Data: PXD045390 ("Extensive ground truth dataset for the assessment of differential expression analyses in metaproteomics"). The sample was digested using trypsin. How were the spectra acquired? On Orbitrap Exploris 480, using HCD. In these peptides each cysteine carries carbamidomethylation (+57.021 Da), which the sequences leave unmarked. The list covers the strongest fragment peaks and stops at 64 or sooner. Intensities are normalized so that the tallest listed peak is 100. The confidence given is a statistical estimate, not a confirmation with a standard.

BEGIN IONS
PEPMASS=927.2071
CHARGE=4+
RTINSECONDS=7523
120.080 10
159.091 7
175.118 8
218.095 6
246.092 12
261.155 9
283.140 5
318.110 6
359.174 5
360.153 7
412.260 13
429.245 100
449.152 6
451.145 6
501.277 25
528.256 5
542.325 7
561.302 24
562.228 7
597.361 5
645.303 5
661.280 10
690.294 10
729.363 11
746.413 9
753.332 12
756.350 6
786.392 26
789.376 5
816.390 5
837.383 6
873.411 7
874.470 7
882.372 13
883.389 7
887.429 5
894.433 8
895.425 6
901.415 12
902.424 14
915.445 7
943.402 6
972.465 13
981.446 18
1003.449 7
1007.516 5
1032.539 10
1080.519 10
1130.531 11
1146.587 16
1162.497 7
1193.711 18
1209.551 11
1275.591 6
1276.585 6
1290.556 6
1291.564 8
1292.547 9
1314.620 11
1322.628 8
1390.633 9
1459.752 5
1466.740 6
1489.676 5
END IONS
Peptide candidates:
1) AMDMIQGQQTSGATSIAQWAAVEALNGTQGFIPANK (90%)
Elemental formula: C159H253N45O53S2 | Calculated monoisotopic mass: 3704.7927 Da | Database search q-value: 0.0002 | Source protein: Aminotransferase (aatA, Q1MDP6) | Location: 260-295 | Residues whose order the peaks leave open: A1-D3, G7-V22, E23-L25, G27-T28, G30-F31, P33-A34, N35-K36
Labelled peaks: imm F at 120.08, imm W at 159.09, y2 at 261.16, int. PAN at 283.14, b3 at 318.11, y4 at 429.25, b4 at 449.15, y5 at 542.33, b5 at 562.23, b6 at 690.29, y7 at 746.41, y8 at 874.47, y10 at 1032.54, y11 at 1146.59, y14 at 1459.75
Likely co-fragmented peptide: NMITGAAQMDGAILVCSAADGPMPQTR (3+, m/z 926.10): y1 at 175.12, b2 at 246.09, b3 at 359.17, y4 at 501.28, y7 at 786.39, y8 at 901.42, y12 at 1290.56